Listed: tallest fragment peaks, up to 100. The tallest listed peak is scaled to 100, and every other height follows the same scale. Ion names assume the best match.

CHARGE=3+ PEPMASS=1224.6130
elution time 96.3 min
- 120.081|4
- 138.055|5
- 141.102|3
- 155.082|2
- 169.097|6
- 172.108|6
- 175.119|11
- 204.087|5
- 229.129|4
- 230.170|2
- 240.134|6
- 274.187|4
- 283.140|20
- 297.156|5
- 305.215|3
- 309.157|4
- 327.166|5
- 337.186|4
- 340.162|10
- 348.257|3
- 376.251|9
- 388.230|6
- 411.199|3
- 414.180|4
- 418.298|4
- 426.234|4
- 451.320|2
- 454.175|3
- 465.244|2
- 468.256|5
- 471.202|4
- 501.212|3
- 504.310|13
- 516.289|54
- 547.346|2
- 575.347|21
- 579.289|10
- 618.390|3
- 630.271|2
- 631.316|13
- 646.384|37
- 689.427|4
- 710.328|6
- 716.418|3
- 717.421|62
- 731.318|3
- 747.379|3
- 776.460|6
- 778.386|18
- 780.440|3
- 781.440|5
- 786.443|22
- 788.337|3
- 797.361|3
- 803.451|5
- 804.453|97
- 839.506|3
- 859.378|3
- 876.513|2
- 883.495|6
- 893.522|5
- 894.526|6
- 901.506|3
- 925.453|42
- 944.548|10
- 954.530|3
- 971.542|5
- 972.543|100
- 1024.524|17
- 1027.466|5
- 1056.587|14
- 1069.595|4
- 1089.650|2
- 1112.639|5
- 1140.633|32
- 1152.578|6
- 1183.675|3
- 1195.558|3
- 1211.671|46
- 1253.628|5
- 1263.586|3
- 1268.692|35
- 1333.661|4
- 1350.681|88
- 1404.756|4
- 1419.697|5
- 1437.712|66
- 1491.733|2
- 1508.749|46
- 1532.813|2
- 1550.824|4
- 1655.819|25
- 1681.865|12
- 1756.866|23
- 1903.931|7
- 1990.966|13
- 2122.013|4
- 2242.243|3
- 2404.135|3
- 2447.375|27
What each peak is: 175.119 y1 +R, 274.187 y2 +V, 388.230 y3 +N, 516.289 y5 +GA, 631.316 y6 +D, 778.386 y7 +F, 925.453 y8 +F, 1024.524 y9 +V, 1152.578 y10 +Q, 1253.628 y11 +T, 1350.681 y12 +P, 1437.712 y13 +S, 1508.749 y14 +A, 1655.819 y15 +F, 1756.866 y16 +T, 1903.931 y17 +F, 1990.966 y18 +S, 2122.013 y19 +M, 2404.135 y22 +PGQ, 376.251 b1 +[TMTpro]-A, 504.310 b2 +Q, 575.347 b3 +A, 646.384 b4 +A, 717.421 b5 +A, 804.453 b6 +S, 901.506 b7 +P, 972.543 b8 +A, 1069.595 b9 +P, 1140.633 b10 +A, 1211.671 b11 +A, 1268.692 b12 +G, 1550.824 b15 +PGQ, 1681.865 b16 +M, 1333.661 y12-NH3, 1419.697 y13-H2O, 1491.733 y14-NH3, 786.443 b6-H2O, 883.495 b7-H2O, 954.530 b8-H2O, 1404.756 b14-H2O, 1532.813 b15-H2O, 348.257 a1, 618.390 a4, 689.427 a5, 776.460 a6, 944.548 a8, 1112.639 a10, 1183.675 a11, 141.102 internal-PA-CO, 155.082 internal-GP, 169.097 internal-PA, 240.134 internal-APA, 283.140 internal-PGQ, 297.156 internal-PAAG, 309.157 internal-PTQ-H2O, 327.166 internal-PTQ, 337.186 internal-PAPA, 340.162 internal-GPGQ, 414.180 internal-PGQM, 426.234 internal-PTQV, 465.244 internal-PAPAAG, 501.212 internal-PGQMS, 120.081 imm(F), 305.215 whole tag
Plausible peptides:
* [TMTpro]-AQAAASPAPAAGPGQMSFTFASPTQVFFDGANVR [0.99]
Explained intensity: 87%
Cleavages seen: 30 of 33
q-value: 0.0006
Precursor neutral mass: 3670.817 Da
Specificity: one end was not made by the enzyme
Order not fixed by the main ion series: P13-Q15, G30-A31

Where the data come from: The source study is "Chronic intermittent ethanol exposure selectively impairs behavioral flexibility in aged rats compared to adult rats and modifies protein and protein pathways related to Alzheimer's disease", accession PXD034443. Sample source (organism): Rattus norvegicus. Recorded for this sample: material: hippocampus; time: aged (70 weeks old at start); tmt mix: ethanol gavage and water gavage rats; fraction: 11. Digest: trypsin. Spectrometer: Q Exactive HF.